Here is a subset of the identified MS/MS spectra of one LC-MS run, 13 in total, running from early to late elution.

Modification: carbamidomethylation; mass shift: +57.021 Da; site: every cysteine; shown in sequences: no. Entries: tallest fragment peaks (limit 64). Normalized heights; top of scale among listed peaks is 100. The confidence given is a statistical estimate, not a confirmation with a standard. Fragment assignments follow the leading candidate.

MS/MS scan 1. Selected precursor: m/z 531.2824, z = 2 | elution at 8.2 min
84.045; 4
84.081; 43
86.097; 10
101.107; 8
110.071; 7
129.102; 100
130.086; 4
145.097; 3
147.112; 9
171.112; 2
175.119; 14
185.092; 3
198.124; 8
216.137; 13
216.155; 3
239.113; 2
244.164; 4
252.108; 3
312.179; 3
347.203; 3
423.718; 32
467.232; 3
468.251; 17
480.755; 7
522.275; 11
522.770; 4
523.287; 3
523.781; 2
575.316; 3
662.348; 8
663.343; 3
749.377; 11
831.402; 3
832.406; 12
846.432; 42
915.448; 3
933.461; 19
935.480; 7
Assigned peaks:
m/z 84.045: E-H2O immonium
m/z 84.081: K-NH3 immonium
m/z 101.107: a1
m/z 175.119: y1
m/z 185.092: SP internal
m/z 198.124: b2-H2O
m/z 216.137: b2
m/z 347.203: y3
m/z 423.718: y8 2+
m/z 467.232: y9 2+
m/z 522.275: prec-H2O 2+
m/z 522.770: prec-NH3 2+
m/z 575.316: y5
m/z 662.348: y6
m/z 749.377: y7
m/z 846.432: y8
m/z 915.448: y9-H2O
m/z 933.461: y9
Leading candidate: KSPSSVEATR 99%
Intensity explained: 53%; Protein match: Proteasome activator complex subunit 4 (A0A7M7J081); Residues: 1553-1562; Species: Nasonia vitripennis

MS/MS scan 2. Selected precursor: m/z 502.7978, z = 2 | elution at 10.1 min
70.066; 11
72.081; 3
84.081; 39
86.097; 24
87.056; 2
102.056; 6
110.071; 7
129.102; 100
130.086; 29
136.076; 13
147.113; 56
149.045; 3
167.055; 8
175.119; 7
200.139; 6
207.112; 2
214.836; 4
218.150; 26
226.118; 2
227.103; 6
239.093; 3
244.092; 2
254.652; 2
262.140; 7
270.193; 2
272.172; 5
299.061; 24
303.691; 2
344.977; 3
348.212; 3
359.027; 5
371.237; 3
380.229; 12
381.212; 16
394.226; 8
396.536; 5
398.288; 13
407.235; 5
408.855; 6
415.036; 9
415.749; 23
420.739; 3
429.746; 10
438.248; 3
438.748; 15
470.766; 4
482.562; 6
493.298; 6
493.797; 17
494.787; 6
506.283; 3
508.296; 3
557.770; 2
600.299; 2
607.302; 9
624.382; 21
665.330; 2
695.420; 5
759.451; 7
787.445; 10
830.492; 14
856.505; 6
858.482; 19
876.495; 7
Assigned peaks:
m/z 70.066: P immonium
m/z 84.081: K-NH3 immonium
m/z 86.097: L/I immonium
m/z 102.056: E immonium
m/z 129.102: y1-H2O
m/z 130.086: y1-NH3
m/z 136.076: Y immonium
m/z 147.113: y1
m/z 200.139: y2-H2O
m/z 218.150: y2
m/z 227.103: PE internal
m/z 270.193: b2
m/z 303.691: b5-H2O 2+
m/z 381.212: y3
m/z 394.226: b6 2+
m/z 398.288: b3
m/z 420.739: b7-H2O 2+
m/z 429.746: b7 2+
m/z 493.797: prec-H2O 2+
m/z 607.302: y5
m/z 624.382: b5
m/z 759.451: a6
m/z 787.445: b6
m/z 830.492: a7
m/z 858.482: b7
Leading candidate: RLKPEYAK 98%
Intensity explained: 67%; Protein match: Protein disulfide-isomerase (A0A7M7G183); Residues: 58-65; Species: Nasonia vitripennis

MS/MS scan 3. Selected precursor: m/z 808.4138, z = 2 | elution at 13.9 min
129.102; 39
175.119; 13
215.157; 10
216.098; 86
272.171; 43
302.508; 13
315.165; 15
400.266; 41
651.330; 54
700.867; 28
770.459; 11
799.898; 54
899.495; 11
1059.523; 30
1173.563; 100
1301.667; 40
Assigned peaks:
m/z 175.119: y1
m/z 216.098: b2
m/z 272.171: y2
m/z 315.165: b3
m/z 400.266: y3
m/z 651.330: y10 2+
m/z 700.867: y11 2+
m/z 770.459: y6
m/z 799.898: prec-NH3 2+
m/z 899.495: y7
m/z 1059.523: y8
m/z 1173.563: y9
m/z 1301.667: y10
Leading candidate: TNVKNCEQLEKPR 99%
Intensity explained: 89%; Protein match: Chitin-binding type-2 domain-containing protein (100122740, A0A7M7HDI1); Residues: 95-107; Species: Nasonia vitripennis

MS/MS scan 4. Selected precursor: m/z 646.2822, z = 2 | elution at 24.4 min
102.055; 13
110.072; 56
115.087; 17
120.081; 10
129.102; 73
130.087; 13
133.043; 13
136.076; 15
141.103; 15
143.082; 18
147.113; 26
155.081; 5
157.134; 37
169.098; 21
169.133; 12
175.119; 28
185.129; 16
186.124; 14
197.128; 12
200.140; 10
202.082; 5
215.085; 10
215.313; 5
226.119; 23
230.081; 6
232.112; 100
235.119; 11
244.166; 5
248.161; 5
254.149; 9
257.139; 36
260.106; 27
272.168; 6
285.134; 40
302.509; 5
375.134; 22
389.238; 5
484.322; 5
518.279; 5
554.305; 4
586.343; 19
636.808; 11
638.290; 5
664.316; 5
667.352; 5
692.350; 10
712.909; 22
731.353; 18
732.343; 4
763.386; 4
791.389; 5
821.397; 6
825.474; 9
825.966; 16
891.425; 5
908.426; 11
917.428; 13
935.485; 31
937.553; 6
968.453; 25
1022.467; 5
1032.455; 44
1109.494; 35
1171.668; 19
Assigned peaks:
m/z 110.072: H immonium
m/z 129.102: y1-H2O
m/z 130.087: y1-NH3
m/z 133.043: a1
m/z 147.113: y1
m/z 232.112: a2
m/z 260.106: b2
m/z 375.134: b3
m/z 667.352: y6-CH4SO
m/z 731.353: y6
m/z 917.428: y7
m/z 968.453: y8-CH4SO
m/z 1032.455: y8
Leading candidate: CVDWSM[Oxidation]NHVK 90%
Intensity explained: 40%
Looks chimeric with: HFGPAPGVPHSHTKPLVR, charge 3, m/z 645.35; its peaks: y1 175.119, b2 285.134, y4 484.322, b7 664.316, b8 763.386, y8 937.553, y10 1171.668

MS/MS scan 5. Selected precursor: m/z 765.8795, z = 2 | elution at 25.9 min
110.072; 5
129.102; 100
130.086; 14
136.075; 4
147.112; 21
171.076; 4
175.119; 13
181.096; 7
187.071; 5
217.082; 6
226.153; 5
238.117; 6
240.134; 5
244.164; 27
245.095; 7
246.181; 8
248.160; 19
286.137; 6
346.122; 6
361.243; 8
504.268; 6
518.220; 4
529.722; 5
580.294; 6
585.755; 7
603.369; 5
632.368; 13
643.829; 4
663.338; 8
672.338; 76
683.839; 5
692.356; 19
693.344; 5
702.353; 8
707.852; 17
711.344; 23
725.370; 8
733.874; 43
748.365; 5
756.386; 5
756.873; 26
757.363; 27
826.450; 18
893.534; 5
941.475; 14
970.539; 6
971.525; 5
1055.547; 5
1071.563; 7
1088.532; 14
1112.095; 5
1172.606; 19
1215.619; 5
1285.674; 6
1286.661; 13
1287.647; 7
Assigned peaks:
m/z 110.072: H immonium
m/z 129.102: y1-H2O
m/z 130.086: y1-NH3
m/z 147.112: y1
m/z 181.096: b2-CH4SO
m/z 245.095: b2
m/z 248.160: y2
m/z 361.243: y3
m/z 585.755: b10 2+
m/z 603.369: y5
m/z 643.829: y11 2+
m/z 683.839: y12-NH3 2+
m/z 692.356: y12 2+
m/z 733.874: prec-CH4SO 2+
m/z 756.873: prec-H2O 2+
m/z 757.363: prec-NH3 2+
m/z 1071.563: y9
m/z 1172.606: y10
m/z 1286.661: y11
Leading candidate: M[Oxidation]PNTTTEHELLTK 99%
Intensity explained: 48%

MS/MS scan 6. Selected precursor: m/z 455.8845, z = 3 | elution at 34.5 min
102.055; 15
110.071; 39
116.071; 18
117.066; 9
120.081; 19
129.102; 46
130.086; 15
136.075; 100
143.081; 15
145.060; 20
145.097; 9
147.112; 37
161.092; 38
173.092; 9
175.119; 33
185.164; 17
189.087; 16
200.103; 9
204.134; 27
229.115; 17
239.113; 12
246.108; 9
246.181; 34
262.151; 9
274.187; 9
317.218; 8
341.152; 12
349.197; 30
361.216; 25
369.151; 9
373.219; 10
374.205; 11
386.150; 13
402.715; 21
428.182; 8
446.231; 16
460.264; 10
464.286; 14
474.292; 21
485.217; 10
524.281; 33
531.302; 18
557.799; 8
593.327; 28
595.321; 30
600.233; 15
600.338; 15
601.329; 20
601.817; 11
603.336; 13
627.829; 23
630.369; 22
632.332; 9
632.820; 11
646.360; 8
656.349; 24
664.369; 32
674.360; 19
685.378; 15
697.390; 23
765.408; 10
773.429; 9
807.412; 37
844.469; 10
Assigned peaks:
m/z 102.055: E immonium
m/z 110.071: H immonium
m/z 129.102: y1-H2O
m/z 130.086: y1-NH3
m/z 136.075: Y immonium
m/z 147.112: y1
m/z 239.113: b2
m/z 246.181: y2
m/z 386.150: b3
m/z 474.292: y4
m/z 485.217: b4
m/z 603.336: y5
Leading candidate: THM[Oxidation]VDYEIDVK 99%
Intensity explained: 29%; Protein match: Eukaryotic translation initiation factor 3 subunit E (A0A7M7G5Q9); Residues: 48-58; Species: Nasonia vitripennis
Looks chimeric with: SGTAEFLGK, charge 2, m/z 455.24; its peaks: b2 145.060, y2 204.134, b3 246.108, y3 317.218, y4 464.286, y5 593.327, y6 664.369, y7 765.408

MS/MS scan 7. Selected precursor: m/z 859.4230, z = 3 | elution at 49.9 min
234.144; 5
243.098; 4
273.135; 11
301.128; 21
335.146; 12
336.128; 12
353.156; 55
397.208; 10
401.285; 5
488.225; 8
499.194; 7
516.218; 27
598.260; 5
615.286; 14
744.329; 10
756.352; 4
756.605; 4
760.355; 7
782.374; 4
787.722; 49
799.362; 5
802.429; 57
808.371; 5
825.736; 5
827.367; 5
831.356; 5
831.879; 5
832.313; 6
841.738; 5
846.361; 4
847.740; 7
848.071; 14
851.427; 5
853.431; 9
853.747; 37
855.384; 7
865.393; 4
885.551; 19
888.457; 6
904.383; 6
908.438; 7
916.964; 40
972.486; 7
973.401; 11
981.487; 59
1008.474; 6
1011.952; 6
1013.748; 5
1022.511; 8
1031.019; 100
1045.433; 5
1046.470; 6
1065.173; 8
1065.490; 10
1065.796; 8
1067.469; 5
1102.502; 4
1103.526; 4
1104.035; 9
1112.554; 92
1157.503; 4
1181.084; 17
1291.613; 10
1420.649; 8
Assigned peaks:
m/z 273.135: HY-CO internal
m/z 301.128: HY internal
m/z 335.146: b3-H2O
m/z 336.128: b3-NH3
m/z 353.156: b3
m/z 401.285: y3
m/z 488.225: a4
m/z 499.194: b4-NH3
m/z 516.218: b4
m/z 598.260: b5-NH3
m/z 615.286: b5
m/z 744.329: b6
m/z 787.722: y20 3+
m/z 802.429: y13 2+
m/z 825.736: y21 3+
m/z 846.361: b15 2+
m/z 851.427: y14-NH3 2+
m/z 853.747: prec-NH3 3+
m/z 885.551: y7
m/z 888.457: y15 2+
m/z 916.964: y16 2+
m/z 972.486: y17-H2O 2+
m/z 973.401: b9
m/z 981.487: y17 2+
m/z 1022.511: y18-NH3 2+
m/z 1031.019: y18 2+
m/z 1104.035: y19-NH3 2+
m/z 1112.554: y19 2+
m/z 1181.084: y20 2+
Leading candidate: TNHYVEGGDFGNREDKINELLR 90%
Intensity explained: 76%; Protein match: Large ribosomal subunit protein uL30 (100122272, A0A7M7QV56); Residues: 244-265; Species: Nasonia vitripennis

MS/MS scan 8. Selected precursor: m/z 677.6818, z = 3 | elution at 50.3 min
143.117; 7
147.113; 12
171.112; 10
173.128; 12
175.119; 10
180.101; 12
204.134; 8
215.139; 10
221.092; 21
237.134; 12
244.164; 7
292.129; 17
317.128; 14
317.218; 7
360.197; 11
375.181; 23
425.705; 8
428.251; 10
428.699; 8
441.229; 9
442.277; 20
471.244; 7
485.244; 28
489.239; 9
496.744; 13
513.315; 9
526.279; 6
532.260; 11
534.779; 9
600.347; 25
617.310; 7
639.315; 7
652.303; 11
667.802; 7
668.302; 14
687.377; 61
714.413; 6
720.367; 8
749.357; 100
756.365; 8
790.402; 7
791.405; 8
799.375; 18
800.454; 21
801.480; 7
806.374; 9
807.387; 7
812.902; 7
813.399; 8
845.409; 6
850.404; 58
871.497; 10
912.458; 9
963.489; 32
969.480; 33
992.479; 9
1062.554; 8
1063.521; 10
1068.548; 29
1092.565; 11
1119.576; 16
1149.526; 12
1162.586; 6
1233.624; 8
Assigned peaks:
m/z 175.119: y1
m/z 215.139: IT internal
m/z 317.128: b3
m/z 360.197: y3
m/z 375.181: y6 2+
m/z 425.705: y7 2+
m/z 485.244: b9 2+
m/z 489.239: y4
m/z 534.779: b10 2+
m/z 652.303: y5
m/z 749.357: y6
m/z 799.375: b7
m/z 850.404: y7
m/z 912.458: b8
m/z 963.489: y8
m/z 969.480: b9
m/z 1062.554: y9
m/z 1068.548: b10
m/z 1119.576: y10
Leading candidate: CGVKPEQIGVITPYEGQR 99%
Intensity explained: 46%; Protein match: DNA helicase (A0A7M7GE33); Residues: 768-785; Species: Nasonia vitripennis
Looks chimeric with: VAPDAHVTVSGQALSSAPLGR, charge 3, m/z 678.37; its peaks: b2 171.112, y4 442.277, y5 513.315, y6 600.347, y7 687.377, b8 791.405, y9 871.497, b12 1162.586, b13 1233.624

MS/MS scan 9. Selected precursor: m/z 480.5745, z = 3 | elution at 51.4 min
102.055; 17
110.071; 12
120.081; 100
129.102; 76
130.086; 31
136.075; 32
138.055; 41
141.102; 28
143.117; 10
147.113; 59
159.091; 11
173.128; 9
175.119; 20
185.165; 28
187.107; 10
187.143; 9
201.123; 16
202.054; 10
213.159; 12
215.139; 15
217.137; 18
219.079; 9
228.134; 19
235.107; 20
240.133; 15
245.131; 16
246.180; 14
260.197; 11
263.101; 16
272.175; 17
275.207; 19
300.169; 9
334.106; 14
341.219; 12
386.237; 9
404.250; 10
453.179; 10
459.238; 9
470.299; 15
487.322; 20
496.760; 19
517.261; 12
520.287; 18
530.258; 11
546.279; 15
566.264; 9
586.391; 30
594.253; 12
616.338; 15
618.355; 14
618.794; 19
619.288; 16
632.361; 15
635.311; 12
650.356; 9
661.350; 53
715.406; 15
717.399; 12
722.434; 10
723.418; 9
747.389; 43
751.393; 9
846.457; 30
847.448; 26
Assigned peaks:
m/z 102.055: E immonium
m/z 120.081: F immonium
m/z 129.102: y1-H2O
m/z 130.086: y1-NH3
m/z 147.113: y1
m/z 219.079: b2
m/z 275.207: y2
m/z 334.106: b3
m/z 386.237: y3-H2O
m/z 404.250: y3
m/z 459.238: prec-CH4SO 3+
m/z 530.258: b5-CH4SO
m/z 566.264: a5
m/z 594.253: b5
m/z 632.361: y5
m/z 747.389: y6
m/z 846.457: y7
Leading candidate: AM[Oxidation]DFIVDDIEKK 99%
Intensity explained: 38%; Protein match: Uncharacterized protein (A0A7M7PW38); Residues: 195-206; Species: Nasonia vitripennis

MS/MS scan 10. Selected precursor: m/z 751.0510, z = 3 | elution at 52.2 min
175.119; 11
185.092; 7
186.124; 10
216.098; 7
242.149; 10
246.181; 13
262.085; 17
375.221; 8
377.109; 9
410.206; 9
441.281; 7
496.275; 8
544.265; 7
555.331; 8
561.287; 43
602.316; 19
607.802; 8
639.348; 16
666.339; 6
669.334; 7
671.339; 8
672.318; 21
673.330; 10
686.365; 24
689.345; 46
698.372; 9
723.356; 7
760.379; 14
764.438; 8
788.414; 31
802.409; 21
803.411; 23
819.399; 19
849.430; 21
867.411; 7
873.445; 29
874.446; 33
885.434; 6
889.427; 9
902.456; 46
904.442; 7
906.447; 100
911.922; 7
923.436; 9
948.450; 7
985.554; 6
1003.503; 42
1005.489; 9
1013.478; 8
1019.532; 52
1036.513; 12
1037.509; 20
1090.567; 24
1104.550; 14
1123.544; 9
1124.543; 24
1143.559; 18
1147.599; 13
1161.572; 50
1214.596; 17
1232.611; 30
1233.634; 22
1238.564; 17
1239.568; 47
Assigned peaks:
m/z 216.098: TN internal
m/z 242.149: AGI internal
m/z 246.181: y2
m/z 375.221: y3
m/z 441.281: b5
m/z 544.265: y5-NH3
m/z 561.287: y5
m/z 607.802: y12-H2O 2+
m/z 666.339: b14-H2O 2+
m/z 669.334: b7-NH3
m/z 671.339: y6-H2O
m/z 672.318: y6-NH3
m/z 686.365: b7
m/z 689.345: y6
m/z 723.356: b15-H2O 2+
m/z 788.414: y7
m/z 849.430: b8
m/z 874.446: b18 2+
m/z 885.434: y8-NH3
m/z 889.427: b9-NH3
m/z 902.456: y8
m/z 906.447: b9
m/z 1003.503: y9
m/z 1019.532: b10
m/z 1090.567: b11
m/z 1104.550: y10
m/z 1143.559: y11-H2O
m/z 1147.599: b12
m/z 1161.572: y11
m/z 1214.596: y12-H2O
m/z 1232.611: y12
Leading candidate: KAGIANMYGIAGTTNVQGEEVK 99%
Intensity explained: 61%; Protein match: Fructose-1,6-bisphosphatase isozyme 2 (100114529, A0A7M7IPB6); Residues: 53-74; Species: Nasonia vitripennis

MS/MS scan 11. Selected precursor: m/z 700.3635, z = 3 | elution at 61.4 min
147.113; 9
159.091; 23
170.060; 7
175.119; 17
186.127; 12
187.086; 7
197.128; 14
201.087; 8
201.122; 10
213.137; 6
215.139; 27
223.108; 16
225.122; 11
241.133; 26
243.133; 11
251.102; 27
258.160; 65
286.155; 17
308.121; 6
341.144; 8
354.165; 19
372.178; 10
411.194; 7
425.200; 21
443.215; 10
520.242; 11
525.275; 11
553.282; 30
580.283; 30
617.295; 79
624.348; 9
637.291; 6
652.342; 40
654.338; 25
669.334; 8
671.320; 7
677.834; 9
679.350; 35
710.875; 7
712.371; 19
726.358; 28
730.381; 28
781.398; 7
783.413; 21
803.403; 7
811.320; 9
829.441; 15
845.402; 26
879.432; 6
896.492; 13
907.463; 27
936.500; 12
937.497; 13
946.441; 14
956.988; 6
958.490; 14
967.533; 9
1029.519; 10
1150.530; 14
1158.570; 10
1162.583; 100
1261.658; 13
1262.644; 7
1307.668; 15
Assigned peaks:
m/z 159.091: W immonium
m/z 175.119: y1
m/z 258.160: a2
m/z 286.155: b2
m/z 580.283: y5
m/z 679.350: y6
m/z 710.875: b14 2+
m/z 907.463: y18 2+
m/z 936.500: y9
m/z 937.497: b9
m/z 956.988: y19 2+
m/z 1162.583: y11
m/z 1261.658: y12
Leading candidate: WVSASLGHVPEGSIVGGYQR 90%
Intensity explained: 32%; Protein match: Farnesoic acid O-methyl transferase domain-containing protein (100123099, A0A7M7G815); Residues: 421-440; Species: Nasonia vitripennis

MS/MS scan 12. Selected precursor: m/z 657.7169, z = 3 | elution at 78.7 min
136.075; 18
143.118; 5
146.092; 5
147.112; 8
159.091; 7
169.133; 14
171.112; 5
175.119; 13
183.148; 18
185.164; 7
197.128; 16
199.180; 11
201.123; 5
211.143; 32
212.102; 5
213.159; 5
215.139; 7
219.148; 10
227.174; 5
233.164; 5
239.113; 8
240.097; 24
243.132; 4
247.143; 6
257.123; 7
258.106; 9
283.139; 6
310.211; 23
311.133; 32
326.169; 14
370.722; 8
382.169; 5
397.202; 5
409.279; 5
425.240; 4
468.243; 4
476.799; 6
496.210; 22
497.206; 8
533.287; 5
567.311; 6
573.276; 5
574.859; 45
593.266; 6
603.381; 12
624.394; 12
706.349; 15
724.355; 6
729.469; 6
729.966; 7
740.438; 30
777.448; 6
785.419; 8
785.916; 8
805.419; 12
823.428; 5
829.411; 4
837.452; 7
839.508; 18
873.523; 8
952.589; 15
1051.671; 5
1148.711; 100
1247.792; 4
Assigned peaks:
m/z 169.133: VP-CO internal
m/z 175.119: y1
m/z 183.148: PL-CO internal
m/z 185.164: LV-CO internal
m/z 197.128: VP internal
m/z 199.180: LI-CO internal
m/z 211.143: PL internal
m/z 213.159: LV internal
m/z 215.139: TL internal
m/z 227.174: LI internal
m/z 239.113: b2-H2O
m/z 240.097: b2-NH3
m/z 257.123: b2
m/z 258.106: AAD internal
m/z 310.211: PLV internal
m/z 311.133: b3-NH3
m/z 326.169: DPL internal
m/z 370.722: y6 2+
m/z 382.169: b4-NH3
m/z 409.279: LVPV internal
m/z 425.240: DPLV internal
m/z 476.799: y8 2+
m/z 496.210: b5-H2O
m/z 574.859: y10 2+
m/z 593.266: b6-H2O
m/z 603.381: y5
m/z 624.394: y11 2+
m/z 706.349: b7-H2O
m/z 724.355: b7
m/z 740.438: y6
m/z 805.419: b8-H2O
m/z 823.428: b8
m/z 839.508: y7
m/z 952.589: y8
m/z 1148.711: y10
Leading candidate: QQAADPLVPVLVHTTLIR 99%
Intensity explained: 76%

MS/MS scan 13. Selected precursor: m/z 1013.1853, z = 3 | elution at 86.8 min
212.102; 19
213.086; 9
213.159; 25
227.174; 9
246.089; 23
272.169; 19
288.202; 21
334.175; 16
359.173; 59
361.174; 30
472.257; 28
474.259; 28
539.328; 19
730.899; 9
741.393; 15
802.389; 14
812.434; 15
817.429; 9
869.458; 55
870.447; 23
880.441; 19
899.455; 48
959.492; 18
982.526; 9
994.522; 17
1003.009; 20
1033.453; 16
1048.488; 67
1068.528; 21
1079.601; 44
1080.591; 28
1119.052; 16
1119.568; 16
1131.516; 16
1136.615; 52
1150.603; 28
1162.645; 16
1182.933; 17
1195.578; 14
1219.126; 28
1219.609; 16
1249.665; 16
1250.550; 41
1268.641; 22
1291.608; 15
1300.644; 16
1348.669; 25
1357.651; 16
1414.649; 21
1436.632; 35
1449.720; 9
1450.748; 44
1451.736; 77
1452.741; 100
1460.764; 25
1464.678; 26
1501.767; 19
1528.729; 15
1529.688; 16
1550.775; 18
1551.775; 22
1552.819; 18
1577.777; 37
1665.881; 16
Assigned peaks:
m/z 272.169: y2
m/z 334.175: b3
m/z 730.899: y15 2+
m/z 741.393: y7
m/z 812.434: y8
m/z 869.458: y9
m/z 1079.601: y11
m/z 1136.615: y12
m/z 1464.678: b12
m/z 1577.777: b13
Leading candidate: GYILEVFDNHFELPNLGPIGANGLANPR 90%
Intensity explained: 18%; Protein match: Homogentisate 1,2-dioxygenase (100120891, A0A7M7G5U3); Residues: 201-228; Species: Nasonia vitripennis

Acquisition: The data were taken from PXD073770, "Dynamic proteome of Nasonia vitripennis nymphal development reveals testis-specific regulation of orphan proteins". Organism(s): Nasonia vitripennis. Proteolysis was carried out with trypsin. These spectra were measured on Q Exactive HF.